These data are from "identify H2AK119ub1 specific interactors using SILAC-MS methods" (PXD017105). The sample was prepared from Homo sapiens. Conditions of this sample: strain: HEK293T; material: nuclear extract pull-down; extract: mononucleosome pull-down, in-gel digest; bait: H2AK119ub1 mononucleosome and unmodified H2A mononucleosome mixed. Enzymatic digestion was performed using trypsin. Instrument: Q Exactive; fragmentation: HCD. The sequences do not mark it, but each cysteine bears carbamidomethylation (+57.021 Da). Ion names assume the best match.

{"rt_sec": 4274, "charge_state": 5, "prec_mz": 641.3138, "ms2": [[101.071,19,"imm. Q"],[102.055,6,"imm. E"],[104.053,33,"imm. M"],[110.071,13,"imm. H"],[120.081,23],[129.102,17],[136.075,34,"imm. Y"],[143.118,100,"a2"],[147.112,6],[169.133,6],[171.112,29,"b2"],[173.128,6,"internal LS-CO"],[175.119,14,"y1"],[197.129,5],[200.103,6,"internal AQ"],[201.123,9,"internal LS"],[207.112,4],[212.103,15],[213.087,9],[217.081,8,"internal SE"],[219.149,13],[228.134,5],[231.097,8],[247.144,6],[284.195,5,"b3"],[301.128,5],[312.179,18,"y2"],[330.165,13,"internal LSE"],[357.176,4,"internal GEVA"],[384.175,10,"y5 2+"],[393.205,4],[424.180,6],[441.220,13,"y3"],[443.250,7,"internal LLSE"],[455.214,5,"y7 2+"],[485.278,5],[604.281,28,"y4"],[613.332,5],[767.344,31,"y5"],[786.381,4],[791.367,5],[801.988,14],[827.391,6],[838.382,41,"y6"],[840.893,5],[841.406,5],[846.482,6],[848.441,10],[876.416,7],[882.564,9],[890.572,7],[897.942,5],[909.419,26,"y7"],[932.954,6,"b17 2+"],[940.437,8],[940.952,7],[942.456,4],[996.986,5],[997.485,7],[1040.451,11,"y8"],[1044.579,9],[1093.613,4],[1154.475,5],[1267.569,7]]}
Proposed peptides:
* GLLSELLHNCDGQLKGEVAQMAAYYEHR, probability 0.90
Modified residues: only the fixed ones
Chemical formula: C138H216N40O44S2
Theoretical neutral mass: 3201.5336 Da
Precursor error: -0.3 ppm
Bonds covered: 11 of 27
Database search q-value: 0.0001
Taxon: Homo sapiens
Precursor neutral mass: 3201.533 Da
Residues whose order the peaks leave open: G1-L2, S4-E17, V18-Q20